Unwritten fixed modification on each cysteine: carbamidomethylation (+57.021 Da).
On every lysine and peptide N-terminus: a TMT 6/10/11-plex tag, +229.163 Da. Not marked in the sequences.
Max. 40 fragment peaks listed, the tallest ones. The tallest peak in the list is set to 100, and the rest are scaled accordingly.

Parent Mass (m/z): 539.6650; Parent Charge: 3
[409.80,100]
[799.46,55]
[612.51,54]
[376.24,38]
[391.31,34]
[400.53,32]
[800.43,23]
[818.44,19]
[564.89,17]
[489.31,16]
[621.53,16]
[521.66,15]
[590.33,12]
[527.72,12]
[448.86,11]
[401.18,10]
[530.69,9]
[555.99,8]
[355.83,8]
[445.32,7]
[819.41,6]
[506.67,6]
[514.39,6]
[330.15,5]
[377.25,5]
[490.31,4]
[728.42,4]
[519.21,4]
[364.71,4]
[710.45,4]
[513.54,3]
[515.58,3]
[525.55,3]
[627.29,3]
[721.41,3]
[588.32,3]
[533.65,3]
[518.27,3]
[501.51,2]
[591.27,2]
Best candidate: ALVGGTAPMTIK
P(correct): 99%
Could also be: none in contention
Mods: only the fixed ones | Bond coverage: 7 of 11 | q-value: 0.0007 | Source protein: Titin (Ttn, A2ASS6) | Position in protein: 5677-5688 | Taxon: Mus musculus | Measured neutral mass: 1615.973 Da
What each peak is:
| m/z | ion |
|---|---|
| 376.24 | y1 |
| 489.31 | y2 |
| 590.33 | y3 |
| 721.41 | y4 |
| 818.44 | y5 |
| 409.80 | y5++ |
| 445.32 | y6++ |
| 627.29 | b5 |
| 728.42 | b6 |
| 364.71 | b6++ |
| 799.46 | b7 |
| 400.53 | b7++ |
| 448.86 | b8++ |
| 514.39 | b9++ |
| 564.89 | b10++ |
| 621.53 | b11++ |
| 710.45 | b6-H2O |
| 391.31 | b7-H2O++ |
| 555.99 | b10-H2O++ |
| 612.51 | b11-H2O++ |
| 377.25 | y1 iso1 |
| 490.31 | y2 iso1 |
| 591.27 | y3 iso1 |
| 819.41 | y5 iso1 |

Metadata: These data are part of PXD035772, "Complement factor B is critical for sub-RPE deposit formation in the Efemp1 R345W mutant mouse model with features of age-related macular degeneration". The origin of the sample is Mus musculus. The protease here was trypsin. Instrument = Orbitrap Fusion Lumos; fragmentation = CID. Low-resolution MS/MS; allow 0.5 m/z on fragment masses.